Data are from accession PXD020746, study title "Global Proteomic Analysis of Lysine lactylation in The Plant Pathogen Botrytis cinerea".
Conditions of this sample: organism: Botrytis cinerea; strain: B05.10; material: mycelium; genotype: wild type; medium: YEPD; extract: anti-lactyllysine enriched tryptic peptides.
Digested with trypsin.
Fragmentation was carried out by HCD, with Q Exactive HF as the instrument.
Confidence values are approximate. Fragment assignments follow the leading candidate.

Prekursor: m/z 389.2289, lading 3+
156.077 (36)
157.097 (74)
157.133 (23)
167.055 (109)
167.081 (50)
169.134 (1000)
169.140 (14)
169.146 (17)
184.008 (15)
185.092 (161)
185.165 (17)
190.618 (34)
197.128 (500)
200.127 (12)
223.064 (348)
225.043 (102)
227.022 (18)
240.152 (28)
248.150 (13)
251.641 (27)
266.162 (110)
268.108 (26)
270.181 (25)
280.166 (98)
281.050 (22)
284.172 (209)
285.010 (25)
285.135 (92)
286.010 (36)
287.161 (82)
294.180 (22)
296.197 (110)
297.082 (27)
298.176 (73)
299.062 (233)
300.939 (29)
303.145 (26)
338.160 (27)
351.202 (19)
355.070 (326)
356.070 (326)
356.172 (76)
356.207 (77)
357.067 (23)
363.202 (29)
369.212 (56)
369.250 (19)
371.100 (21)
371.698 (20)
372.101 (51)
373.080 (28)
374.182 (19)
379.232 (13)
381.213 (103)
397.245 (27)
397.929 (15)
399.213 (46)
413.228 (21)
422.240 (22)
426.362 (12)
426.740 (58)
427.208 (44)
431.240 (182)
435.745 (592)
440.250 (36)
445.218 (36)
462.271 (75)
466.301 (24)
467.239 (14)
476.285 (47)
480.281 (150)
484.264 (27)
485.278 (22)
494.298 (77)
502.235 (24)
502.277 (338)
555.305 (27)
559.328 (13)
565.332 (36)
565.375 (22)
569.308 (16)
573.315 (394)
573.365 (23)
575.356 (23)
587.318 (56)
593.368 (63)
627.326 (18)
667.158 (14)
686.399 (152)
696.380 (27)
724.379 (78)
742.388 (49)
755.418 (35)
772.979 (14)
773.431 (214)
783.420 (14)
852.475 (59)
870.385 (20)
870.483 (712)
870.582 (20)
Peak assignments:
internal-PS-CO	157.097
internal-PS-H2O	167.081
a2	169.134
internal-PS	185.092
b2	197.128
y4++	251.641
y2-H2O	266.162
internal-PSL-H2O	280.166
y2	284.172
internal-FH	285.135
y5++	287.161
internal-PVP	294.180
b3	296.197
internal-PSL	298.176
internal-AFH	356.172
y10+++	356.207
internal-PSLA	369.212
internal-PVPS	381.213
internal-VPSL	397.245
y3-H2O	413.228
y8-H2O++	426.740
internal-AAFH	427.208
y3	431.240
y8++	435.745
internal-PSLAA	440.250
b5-H2O	462.271
b5	480.281
y4-H2O	484.264
y9++	485.278
internal-PVPSL	494.298
y4	502.277
internal-PVPSLA	565.332
a6	565.375
y5	573.315
b6-H2O	575.356
internal-PSLAAF	587.318
b6	593.368
y6	686.399
y7-H2O	755.418
y7	773.431
y8-H2O	852.475
y8	870.483
Likeliest peptide: VPVPSLAAFHK
Reliability: high, 99%
Elemental formula: C56H88N14O13
Error: -0.6 ppm
Share of listed intensity explained: 70%
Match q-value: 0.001
Precursor neutral mass: 1164.665 Da
Order not shown by the fragments: H10-K11